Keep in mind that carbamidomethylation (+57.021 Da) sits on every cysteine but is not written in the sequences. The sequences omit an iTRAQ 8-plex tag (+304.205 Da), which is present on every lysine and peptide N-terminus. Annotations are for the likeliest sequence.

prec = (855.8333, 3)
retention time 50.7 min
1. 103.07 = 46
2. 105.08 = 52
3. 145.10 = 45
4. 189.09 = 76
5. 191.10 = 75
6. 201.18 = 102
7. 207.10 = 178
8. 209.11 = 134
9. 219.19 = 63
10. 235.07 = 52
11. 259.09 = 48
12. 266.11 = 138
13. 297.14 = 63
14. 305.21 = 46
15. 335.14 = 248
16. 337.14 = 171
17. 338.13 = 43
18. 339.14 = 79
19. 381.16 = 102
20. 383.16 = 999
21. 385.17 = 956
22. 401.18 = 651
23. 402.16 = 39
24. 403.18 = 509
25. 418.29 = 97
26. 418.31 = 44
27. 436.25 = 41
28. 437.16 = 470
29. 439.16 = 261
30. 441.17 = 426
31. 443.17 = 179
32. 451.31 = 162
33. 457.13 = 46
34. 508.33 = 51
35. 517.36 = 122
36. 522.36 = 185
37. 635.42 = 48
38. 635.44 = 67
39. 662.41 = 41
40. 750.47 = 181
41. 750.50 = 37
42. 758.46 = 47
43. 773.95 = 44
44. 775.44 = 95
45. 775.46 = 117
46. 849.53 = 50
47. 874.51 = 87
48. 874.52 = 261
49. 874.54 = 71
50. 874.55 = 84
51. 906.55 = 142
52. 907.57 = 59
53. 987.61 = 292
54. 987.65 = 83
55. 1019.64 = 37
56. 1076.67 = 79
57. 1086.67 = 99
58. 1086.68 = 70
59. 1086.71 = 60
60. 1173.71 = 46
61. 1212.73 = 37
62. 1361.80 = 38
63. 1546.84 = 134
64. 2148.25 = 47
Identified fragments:
y(1) 451.31
y(2) 522.36
y(3) 635.44
y(4) 750.47
y(5) 849.53
y(6) 906.55
y(7) 1019.64
y(8) 1076.67
b(2) 517.36
b(5) 775.46
b(6) 874.52
b(7) 987.61
b(8) 1086.68
b(9) 1173.71
b(11) 1361.80
b(13) 1546.84
b(10)-18 1212.73
intact tag 305.21
Proposed peptides:
- LVGSNVLVSGMQGLGVDIAK	near certain, 99%
PTMs: only the fixed ones
Chemical formula: C99[13C]14H197N29[15N]2O33S
Calculated mass: 2564.4821 Da
Backbone bonds with an ion: 15 of 19
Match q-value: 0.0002
Species: Arachis hypogaea
Neutral mass: 2564.478 Da

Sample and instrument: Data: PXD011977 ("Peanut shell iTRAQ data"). organism=Arachis hypogaea. Recorded for this sample: run type: fraction series; material: shell; extract: high-pH reversed-phase peptide fraction; itraq channels: mixed treatment conditions. The enzyme used for digestion was trypsin. Tandem mass spectra were obtained on TripleTOF 5600.